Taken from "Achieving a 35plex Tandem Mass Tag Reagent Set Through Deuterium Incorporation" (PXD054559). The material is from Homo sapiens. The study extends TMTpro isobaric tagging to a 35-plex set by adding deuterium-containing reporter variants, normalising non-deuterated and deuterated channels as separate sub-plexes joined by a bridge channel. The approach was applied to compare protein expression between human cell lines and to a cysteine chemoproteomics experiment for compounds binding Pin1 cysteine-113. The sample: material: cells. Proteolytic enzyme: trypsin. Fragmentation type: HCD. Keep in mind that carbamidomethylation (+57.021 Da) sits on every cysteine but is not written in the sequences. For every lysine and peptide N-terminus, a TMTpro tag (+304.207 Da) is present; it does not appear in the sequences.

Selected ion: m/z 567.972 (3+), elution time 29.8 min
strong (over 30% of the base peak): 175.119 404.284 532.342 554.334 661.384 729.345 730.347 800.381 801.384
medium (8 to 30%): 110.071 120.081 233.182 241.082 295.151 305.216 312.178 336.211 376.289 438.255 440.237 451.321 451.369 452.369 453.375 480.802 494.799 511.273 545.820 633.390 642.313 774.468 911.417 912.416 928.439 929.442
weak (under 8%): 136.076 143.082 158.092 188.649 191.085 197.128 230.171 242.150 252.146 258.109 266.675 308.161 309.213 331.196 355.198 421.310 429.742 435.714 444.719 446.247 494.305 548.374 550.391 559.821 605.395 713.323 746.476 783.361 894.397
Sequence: VQELQASMAQHR
Estimated probability: 99%
Next best: -
Modified residues: only the fixed ones
Chemical formula: C65[13C]7H121N21[15N]2O22S
Theoretical neutral mass: 1700.8953 Da
Intensity explained: 54%
Bonds covered: 11 of 11
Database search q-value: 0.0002
Species: Homo sapiens
Precursor neutral mass: 1700.894 Da
Order not shown by the fragments: none
Fragment assignments: 110.07: imm H | 158.09: y1-NH3 | 175.12: y1 | 242.15: LQ internal | 258.11: QE internal | 295.15: y2-NH3 | 305.22: whole tag | 312.18: y2 | 376.29: a1 | 404.28: b1 | 440.24: y3 | 511.27: y4 | 532.34: b2 | 633.39: a3 | 642.31: y5 | 661.38: b3 | 729.35: y6 | 746.48: a4 | 774.47: b4 | 783.36: y7-NH3 | 800.38: y7 | 911.42: y8-NH3 | 912.42: y8-NH3 isotope | 928.44: y8